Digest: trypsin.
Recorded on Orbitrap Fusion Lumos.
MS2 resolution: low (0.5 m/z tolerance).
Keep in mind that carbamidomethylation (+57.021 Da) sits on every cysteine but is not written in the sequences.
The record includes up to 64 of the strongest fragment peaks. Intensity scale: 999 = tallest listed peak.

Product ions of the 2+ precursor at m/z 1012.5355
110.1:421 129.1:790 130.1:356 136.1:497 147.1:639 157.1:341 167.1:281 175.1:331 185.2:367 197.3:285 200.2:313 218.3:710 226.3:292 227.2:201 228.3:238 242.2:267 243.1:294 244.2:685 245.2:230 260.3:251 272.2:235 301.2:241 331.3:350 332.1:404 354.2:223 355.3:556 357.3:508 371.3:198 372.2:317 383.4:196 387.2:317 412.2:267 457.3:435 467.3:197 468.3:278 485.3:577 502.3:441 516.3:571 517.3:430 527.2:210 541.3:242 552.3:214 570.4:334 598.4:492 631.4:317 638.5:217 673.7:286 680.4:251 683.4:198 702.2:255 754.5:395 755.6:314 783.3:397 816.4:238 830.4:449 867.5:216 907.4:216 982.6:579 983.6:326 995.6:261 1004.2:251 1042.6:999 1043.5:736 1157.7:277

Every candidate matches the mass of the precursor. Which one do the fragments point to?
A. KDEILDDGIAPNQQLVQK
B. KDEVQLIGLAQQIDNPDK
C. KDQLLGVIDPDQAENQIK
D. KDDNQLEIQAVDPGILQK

Option C.

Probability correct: 99%
Fragment annotation: 147.1 = y1; 260.3 = y2; 502.3 = y4; 631.4 = y5; 830.4 = y7; 1042.6 = y9; 244.2 = b2; 372.2 = b3; 485.3 = b4; 598.4 = b5; 754.5 = b7; 867.5 = b8; 982.6 = b9; 129.1 = y1-H2O; 242.2 = y2-H2O; 371.3 = y3-NH3; 226.3 = b2-H2O; 354.2 = b3-H2O; 467.3 = b4-H2O; 468.3 = b4-NH3; 638.5 = b6-NH3; 457.3 = a4; 570.4 = a5 or y10-H2O(2+); 983.6 = b9+i; 1043.5 = y9+i